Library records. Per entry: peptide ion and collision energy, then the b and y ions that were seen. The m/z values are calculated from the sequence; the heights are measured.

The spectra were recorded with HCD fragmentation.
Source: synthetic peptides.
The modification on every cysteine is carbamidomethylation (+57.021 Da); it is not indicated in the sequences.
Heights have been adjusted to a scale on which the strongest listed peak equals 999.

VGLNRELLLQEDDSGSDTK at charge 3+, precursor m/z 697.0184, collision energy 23
147.113 20 y1
157.097 21 b2
248.160 172 y2
270.181 16 b3
363.187 22 y3
384.224 16 b4
391.730 92 b7 2+
448.272 432 b8 2+
450.219 41 y4
477.188 40 y9 2+
504.814 383 b9 2+
507.241 147 y5
540.325 15 b5
541.218 339 y10 2+
568.843 564 b10 2+
594.273 193 y6
597.760 381 y11 2+
633.364 334 b11 2+
654.302 91 y12 2+
669.368 65 b6
690.878 122 b12 2+
709.300 234 y7
748.391 80 b13 2+
782.452 361 b7
791.907 38 b14 2+
824.327 636 y8
853.416 15 y15 2+
895.536 957 b8
910.437 58 y16 2+
921.447 51 b17 2+
953.369 999 y9
966.979 62 y17 2+
995.490 109 y18 2+
1008.620 540 b9
1081.428 573 y10
1136.679 83 b10
1194.512 192 y11
1307.596 42 y12

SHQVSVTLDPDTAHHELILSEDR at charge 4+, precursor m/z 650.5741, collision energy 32
175.119 199 y1
225.098 195 b2
290.146 58 y2
353.157 158 b3
370.190 89 b7 2+
423.240 42 y7 2+
452.225 161 b4
506.221 151 y4
539.257 134 b5
544.937 195 y14 3+
556.291 42 y9 2+
619.305 198 y5
624.820 152 y10 2+
638.326 117 b6
710.863 203 y12 2+
732.389 79 y6
739.373 166 b7
816.902 999 y14 2+
845.473 167 y7
874.416 260 y15 2+
930.958 76 y16 2+
967.484 69 b9
974.515 146 y8
981.482 46 y17 2+
1111.574 272 y9
1248.633 70 y10

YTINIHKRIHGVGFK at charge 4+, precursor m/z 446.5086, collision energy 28
147.113 139 y1
265.118 94 b2
294.181 17 y2
305.184 9 y8 3+
322.679 7 y6 2+
351.203 34 y3
380.561 4 b9 3+
393.568 32 y10 3+
431.263 51 y11 3+
450.271 18 y4
457.272 45 y8 2+
469.277 254 y12 3+
478.277 12 b12 3+
497.284 7 b13 3+
506.972 807 y13 3+
513.796 6 b8 2+
521.319 103 y9 2+
540.655 999 y14 3+
546.307 8 b14 3+
589.849 210 y10 2+
605.329 7 b5
644.352 15 y6
646.391 115 y11 2+
703.412 448 y12 2+
745.423 30 b13 2+
757.436 7 y7
759.954 15 y13 2+
913.537 7 y8

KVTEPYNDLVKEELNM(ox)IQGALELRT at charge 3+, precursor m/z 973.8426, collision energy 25
228.171 334 b2
389.251 468 y3
458.261 470 b4
631.377 288 y5
759.436 640 y7
773.393 405 b13 2+
829.935 341 b14 2+
886.957 313 b15 2+
887.495 733 y8
1000.579 409 y9
1017.017 363 b17 2+
1081.046 265 b18 2+
1159.599 470 b10
1231.633 999 y21 2+
1346.679 503 y23 2+

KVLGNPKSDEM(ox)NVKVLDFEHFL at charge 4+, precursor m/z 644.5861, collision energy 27
132.102 106 y1
228.171 127 b2
279.170 410 y2
341.255 106 b3
369.237 35 b7 2+
416.229 222 y3
416.233 222 y10 3+
470.267 39 b9 2+
512.319 109 b5
534.788 60 b10 2+
545.272 42 y4
552.631 185 b15 3+
574.311 107 y9 2+
590.326 91 b16 3+
608.306 134 b11 2+
609.372 51 b6
628.668 81 b17 3+
665.327 172 b12 2+
677.691 32 b18 3+
688.675 209 y17 3+
692.340 214 y5
714.861 263 b13 2+
720.705 399 b19 3+
726.689 40 y18 3+
737.467 39 b7
745.697 186 y19 3+
766.391 300 b20 3+
778.909 79 b14 2+
783.391 999 y20 3+
807.367 169 y6
815.414 36 b21 3+
816.414 722 y21 3+
818.906 70 y13 2+
828.443 38 b15 2+
919.935 340 y15 2+
920.451 472 y7
942.498 42 b17 2+
1019.520 187 y8
1032.509 68 y17 2+
1080.554 125 b19 2+
1147.615 105 y9

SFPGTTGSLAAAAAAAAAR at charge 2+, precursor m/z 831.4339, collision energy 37
175.119 279 y1
235.108 81 b2
317.193 72 y3
388.230 111 y4
459.267 118 y5
530.305 166 y6
601.342 268 y7
672.379 509 y8
714.384 137 y17 2+
743.416 755 y9
814.453 999 y10
927.537 351 y11
1014.569 328 y12
1071.591 620 y13
1172.638 296 y14
1273.686 140 y15
1330.707 223 y16
1427.760 141 y17

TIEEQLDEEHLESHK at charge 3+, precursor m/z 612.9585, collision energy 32
147.113 141 y1
215.139 825 b2
284.172 177 y2
344.182 103 b3
371.204 272 y3
375.698 67 y6 2+
440.220 28 y7 2+
473.224 23 b4
500.246 280 y4
504.741 100 y8 2+
562.254 318 y9 2+
601.283 35 b5
613.330 295 y5
618.796 303 y10 2+
682.826 203 y11 2+
747.347 344 y12 2+
750.389 332 y6
811.868 999 y13 2+
868.410 41 y14 2+
879.432 196 y7
1008.474 261 y8
1123.501 679 y9
1236.585 332 y10
1364.644 35 y11

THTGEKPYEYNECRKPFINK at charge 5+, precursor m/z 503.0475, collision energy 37
131.081 46 y2 2+
147.113 251 y1
239.114 999 b2
261.156 325 y2
261.158 325 y4 2+
309.684 48 y5 2+
340.162 111 b3
354.867 72 y8 3+
374.240 153 y3
397.183 87 b4
521.308 77 y4
522.243 39 b9 2+
526.226 114 b5
531.797 89 y8 2+
596.319 68 y9 2+
618.361 112 y5
619.970 52 y14 3+
653.340 107 y10 2+
654.321 64 b6
734.872 183 y11 2+
799.393 159 y12 2+
880.925 87 y13 2+
929.451 50 y14 2+

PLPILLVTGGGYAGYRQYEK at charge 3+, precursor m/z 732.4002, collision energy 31
147.113 136 y1
211.144 999 b2
276.155 34 y2
308.197 78 b3
421.281 77 b4
439.219 37 y3
507.754 13 y8 2+
534.365 73 b5
589.285 52 y9 2+
617.796 11 y10 2+
646.307 59 y11 2+
647.449 44 b6
674.818 324 y12 2+
723.378 56 y5
725.341 733 y13 2+
746.517 11 b7
774.876 735 y14 2+
831.418 638 y15 2+
886.442 39 y6
887.960 845 y16 2+
943.463 109 y7
944.502 204 y17 2+
993.028 579 y18 2+
1014.500 100 y8
1049.570 33 y19 2+
1177.564 40 y9
1234.585 40 y10
1291.607 55 y11
1348.628 170 y12
1449.676 196 y13
1548.744 74 y14

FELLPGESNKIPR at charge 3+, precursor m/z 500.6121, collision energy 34
175.119 25 y1
257.179 1 y4 2+
272.172 95 y2
277.118 290 b2
314.200 2 y5 2+
357.716 11 y6 2+
385.256 38 y3
390.202 70 b3
422.238 17 y7 2+
450.749 71 y8 2+
499.275 999 y9 2+
503.286 4 b4
513.351 21 y4
555.817 101 y10 2+
612.359 17 y11 2+
627.394 20 y5
676.880 9 y12 2+
714.426 45 y6
843.468 15 y7
900.490 59 y8
997.543 117 y9
1110.627 3 y10

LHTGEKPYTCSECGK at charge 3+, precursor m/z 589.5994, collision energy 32
147.113 63 y1
204.134 113 y2
251.150 999 b2
352.198 92 b3
364.165 199 y3
370.639 18 y6 2+
382.208 16 b7 2+
421.163 14 y7 2+
463.740 19 b8 2+
493.208 41 y4
514.264 12 b9 2+
538.262 40 b5
551.221 143 y9 2+
580.240 130 y5
615.268 129 y10 2+
637.795 7 b11 2+
666.357 32 b6
679.789 13 y11 2+
702.317 10 b12 2+
708.300 158 y12 2+
740.270 196 y6
758.824 621 y13 2+
810.843 16 b14 2+
827.353 31 y14 2+
841.318 260 y7
1004.381 99 y8
1101.434 545 y9
1229.529 21 y10